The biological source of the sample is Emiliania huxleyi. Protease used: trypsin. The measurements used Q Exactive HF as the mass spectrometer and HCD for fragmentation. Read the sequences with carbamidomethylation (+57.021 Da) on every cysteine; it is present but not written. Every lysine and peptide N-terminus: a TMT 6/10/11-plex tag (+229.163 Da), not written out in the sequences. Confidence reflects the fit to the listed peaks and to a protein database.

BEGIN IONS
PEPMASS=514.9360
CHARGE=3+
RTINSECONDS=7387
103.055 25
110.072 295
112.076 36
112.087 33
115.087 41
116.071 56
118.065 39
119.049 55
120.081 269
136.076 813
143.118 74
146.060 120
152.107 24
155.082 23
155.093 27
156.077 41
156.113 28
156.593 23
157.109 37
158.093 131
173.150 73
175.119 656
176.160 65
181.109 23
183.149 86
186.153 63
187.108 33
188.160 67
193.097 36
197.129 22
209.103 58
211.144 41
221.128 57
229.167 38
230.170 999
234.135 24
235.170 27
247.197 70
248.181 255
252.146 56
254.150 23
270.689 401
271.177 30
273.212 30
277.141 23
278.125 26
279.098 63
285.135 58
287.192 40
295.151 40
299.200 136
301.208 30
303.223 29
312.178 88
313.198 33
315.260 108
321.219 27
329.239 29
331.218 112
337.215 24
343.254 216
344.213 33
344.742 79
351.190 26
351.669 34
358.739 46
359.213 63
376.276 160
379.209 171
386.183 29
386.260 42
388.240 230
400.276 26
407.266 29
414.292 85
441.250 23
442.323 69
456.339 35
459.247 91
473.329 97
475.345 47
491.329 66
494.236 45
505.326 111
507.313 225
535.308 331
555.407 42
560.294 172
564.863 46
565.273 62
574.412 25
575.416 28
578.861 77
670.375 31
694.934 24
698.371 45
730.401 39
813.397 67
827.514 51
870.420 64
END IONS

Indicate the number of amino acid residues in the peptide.
The peptide is 11 residues long.

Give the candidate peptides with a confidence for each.
1) TGFYDGLTFHR (almost certain)

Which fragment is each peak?
175.12: y1; 312.18: y2; 156.59: y2 2+; 459.25: y3; 560.29: y4; 730.40: y6; 331.22: b1; 388.24: b2; 535.31: b3; 698.37: b4; 813.40: b5; 870.42: b6; 157.11: y1-H2O; 158.09: y1-NH3; 295.15: y2-NH3; 303.22: a1; 507.31: a3; 670.38: a4; 386.18: internal TFH; 110.07: H immonium; 112.09: R-NH3 immonium; 120.08: F immonium; 136.08: Y immonium; 230.17: intact tag

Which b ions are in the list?
b1, b2, b3, b4, b5 and b6.

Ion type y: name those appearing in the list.
y1, y2, y3, y4 and y6.